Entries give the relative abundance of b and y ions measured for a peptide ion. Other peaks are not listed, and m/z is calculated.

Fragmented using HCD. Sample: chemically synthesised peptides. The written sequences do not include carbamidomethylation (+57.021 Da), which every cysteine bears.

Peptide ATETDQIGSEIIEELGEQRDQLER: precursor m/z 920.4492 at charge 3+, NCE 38
173.092 11 b(2)
175.119 34 y(1)
304.162 2 y(2)
403.182 4 b(4)
417.246 4 y(3)
472.749 6 y(7)++
518.209 5 b(5)
545.304 30 y(4)
565.781 6 y(9)++
622.323 13 y(10)++
646.268 4 b(6)
660.331 5 y(5)
686.844 14 y(11)++
751.366 7 y(12)++
807.908 10 y(13)++
864.450 16 y(14)++
928.971 8 y(15)++
944.491 5 y(7)
972.487 11 y(16)++
1000.998 100 y(17)++
1057.540 41 y(18)++
1121.569 17 y(19)++
1130.555 3 y(9)
1179.083 12 y(20)++
1229.606 11 y(21)++
1294.128 3 y(22)++

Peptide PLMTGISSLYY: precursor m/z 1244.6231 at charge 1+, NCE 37
182.081 1 y(1)
211.144 100 b(2)
342.185 30 b(3)
345.145 6 y(2)
443.232 14 b(4)
500.254 32 b(5)
613.338 9 b(6)
700.370 4 b(7)
787.402 3 b(8)
900.486 1 b(9)

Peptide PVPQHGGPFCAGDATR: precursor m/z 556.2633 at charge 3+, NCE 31
175.119 4 y(1)
197.128 26 b(2)
337.174 1 b(7)++
347.204 6 y(3)
375.664 3 y(7)++
459.235 1 b(9)++
462.231 3 y(4)
497.724 4 y(9)++
519.252 15 y(5)
539.250 4 b(10)++
590.289 16 y(6)
623.275 32 y(12)++
673.342 2 b(7)
735.831 100 y(14)++
750.320 10 y(7)
785.365 6 y(15)++
897.388 3 y(8)
917.463 2 b(9)
994.441 4 y(9)
1051.463 6 y(10)
1108.484 11 y(11)
1245.543 6 y(12)

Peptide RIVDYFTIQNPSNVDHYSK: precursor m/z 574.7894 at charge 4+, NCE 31
147.113 16 y(1)
199.108 11 y(3)++
234.145 10 y(2)
349.502 4 y(9)+++
369.261 3 b(3)
397.208 10 y(3)
431.706 4 y(7)++
448.237 14 b(7)++
484.288 72 b(4)
523.749 48 y(9)++
534.267 17 y(4)
580.770 18 y(10)++
644.799 10 y(11)++
647.351 100 b(5)
674.356 6 b(11)++
701.341 8 y(12)++
748.362 18 y(6)
751.865 9 y(13)++
794.420 38 b(6)
824.428 13 b(14)++
862.405 14 y(7)
895.467 29 b(7)
949.437 13 y(8)
1008.551 8 b(8)
1046.490 35 y(9)
1160.533 7 y(10)

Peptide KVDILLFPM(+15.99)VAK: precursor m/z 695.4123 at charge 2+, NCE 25
147.113 14 y(1)
218.150 21 y(2)
228.171 29 b(2)
317.218 8 y(3)
343.198 45 b(3)
456.282 50 b(4)
463.789 2 b(8)++
464.254 3 y(4)
537.307 7 b(9)++
561.307 89 y(5)
569.366 59 b(5)
586.841 6 b(10)++
622.360 4 b(11)++
682.450 74 b(6)
708.375 100 y(6)
821.459 95 y(7)
829.518 51 b(7)
934.543 88 y(8)
1047.627 36 y(9)
1073.606 8 b(9)
1162.654 80 y(10)
1172.675 10 b(10)
1243.712 13 b(11)
1261.722 38 y(11)

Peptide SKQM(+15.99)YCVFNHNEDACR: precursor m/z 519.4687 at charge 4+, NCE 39
175.119 42 y(1)
216.134 24 b(2)
246.118 4 b(4)++
327.649 4 b(5)++
335.150 15 y(2)
344.193 20 b(3)
406.187 85 y(3)
451.183 58 y(7)++
491.228 21 b(4)
508.204 26 y(8)++
521.214 38 y(4)
581.738 22 y(9)++
631.273 16 y(10)++
650.256 43 y(5)
654.292 12 b(5)
711.288 4 y(11)++
764.299 100 y(6)
814.322 4 b(6)
901.358 33 y(7)
1015.401 20 y(8)
1162.469 9 y(9)

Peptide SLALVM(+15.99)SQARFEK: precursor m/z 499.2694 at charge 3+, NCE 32
147.113 22 y(1)
201.123 99 b(2)
272.160 35 b(3)
276.155 5 y(2)
385.245 3 b(4)
389.714 1 y(6)++
423.224 6 y(3)
433.230 9 y(7)++
506.748 53 y(8)++
556.282 76 y(9)++
579.325 8 y(4)
612.824 41 y(10)++
648.342 100 y(11)++
650.362 15 y(5)
704.884 2 y(12)++
778.421 10 y(6)
865.453 42 y(7)
1012.488 23 y(8)
1111.556 8 y(9)

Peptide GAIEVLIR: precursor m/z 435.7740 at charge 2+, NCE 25
129.066 7 b(2)
175.119 8 y(1)
242.150 17 b(3)
250.681 1 y(4)++
288.203 11 y(2)
315.203 1 y(5)++
371.193 9 b(4)
371.745 37 y(6)++
401.287 26 y(3)
407.263 1 y(7)++
470.261 5 b(5)
500.355 60 y(4)
583.345 3 b(6)
629.398 100 y(5)
696.429 1 b(7)
742.482 19 y(6)

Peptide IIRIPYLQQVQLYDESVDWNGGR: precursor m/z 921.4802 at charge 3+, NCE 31
175.119 11 y(1)
227.175 6 b(2)
232.140 6 y(2)
289.162 21 y(3)
378.742 5 b(6)++
383.277 32 b(3)
403.205 23 y(4)
435.284 8 b(7)++
496.361 31 b(4)
499.313 31 b(8)++
563.343 40 b(9)++
589.284 100 y(5)
593.413 3 b(5)
612.877 24 b(10)++
676.906 16 b(11)++
704.311 71 y(6)
733.448 15 b(12)++
756.477 45 b(6)
803.379 36 y(7)
814.980 3 b(13)++
869.561 65 b(7)
890.411 58 y(8)
997.619 57 b(8)
1019.454 47 y(9)
1125.678 44 b(9)
1134.481 82 y(10)
1224.746 28 b(10)
1268.633 4 y(21)++
1297.544 84 y(11)
1352.805 22 b(11)
1410.628 37 y(12)
1465.889 10 b(12)
1538.687 20 y(13)
1637.755 6 y(14)
1765.814 3 y(15)

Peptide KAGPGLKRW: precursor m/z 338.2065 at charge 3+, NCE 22
200.139 1 b(2)
205.097 1 y(1)
245.150 1 y(3)++
257.161 1 b(3)
301.692 2 y(4)++
330.203 1 y(5)++
361.198 3 y(2)
378.729 14 y(6)++
404.761 1 b(8)++
407.240 24 y(7)++
411.235 2 b(5)
442.759 100 y(8)++
489.293 8 y(3)
524.319 1 b(6)
602.377 1 y(4)
659.399 2 y(5)
756.452 1 y(6)